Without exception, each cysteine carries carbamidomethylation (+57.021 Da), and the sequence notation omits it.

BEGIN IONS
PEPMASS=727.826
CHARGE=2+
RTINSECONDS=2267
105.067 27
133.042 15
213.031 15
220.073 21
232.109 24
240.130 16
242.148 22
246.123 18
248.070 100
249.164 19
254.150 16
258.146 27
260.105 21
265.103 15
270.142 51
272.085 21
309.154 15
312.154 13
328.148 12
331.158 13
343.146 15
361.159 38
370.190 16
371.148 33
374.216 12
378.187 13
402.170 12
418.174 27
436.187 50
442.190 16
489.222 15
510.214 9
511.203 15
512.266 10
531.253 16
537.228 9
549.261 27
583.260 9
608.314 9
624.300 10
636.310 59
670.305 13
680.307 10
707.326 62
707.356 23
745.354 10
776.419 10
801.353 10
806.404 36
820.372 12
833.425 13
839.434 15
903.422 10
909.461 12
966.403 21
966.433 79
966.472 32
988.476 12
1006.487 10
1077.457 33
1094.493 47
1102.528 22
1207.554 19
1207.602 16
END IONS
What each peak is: 133.04 imm C(cam), 220.07 a2, 242.15 internal LQ, 248.07 b2, 258.15 y2-H2O, 260.11 internal CV, 343.15 b3-H2O, 361.16 b3, 418.17 y3-H2O, 436.19 y3, 489.22 b4, 531.25 y4-H2O, 549.26 y4, 636.31 y5, 707.33 y6, 801.35 b7-H2O, 806.40 y7, 966.43 y8, 1077.46 y9-NH3, 1094.49 y9, 1207.60 y10
Suggested sequence: SCLQCVASLCEK (confident)
PTMs: only the fixed ones; Molecular formula: C57H99N17O21S3; Calculated monoisotopic mass: 1453.6364 Da; Cleavages seen: 8 of 11; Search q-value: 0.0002; Protein: Tripartite motif-containing 80 (Trim80, Q3V061); Residues: 172-183

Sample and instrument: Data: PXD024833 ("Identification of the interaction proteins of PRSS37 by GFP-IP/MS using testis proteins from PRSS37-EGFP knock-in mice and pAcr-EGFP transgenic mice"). Sample origin: Mus musculus. The study seeks interaction partners of the testis serine protease PRSS37. GFP immunoprecipitations from testis lysates of PRSS37-EGFP knock-in heterozygous mice (three) were compared with those from pAcr-EGFP transgenic mice (three), which served as negative controls for nonspecific binding to anti-GFP beads. Testis lysates immunoprecipitated with anti-GFP mAb magnetic beads; SDS elution, TCA precipitation, reduction/alkylation, trypsin digestion; nanoLC C18 90 min gradient on TripleTOF 5600, IDA mode. Sample details: material: testis; genotype: pAcr-EGFP transgenic; extract: anti-GFP immunoprecipitation. For digestion, trypsin was used. Instrument = TripleTOF 5600.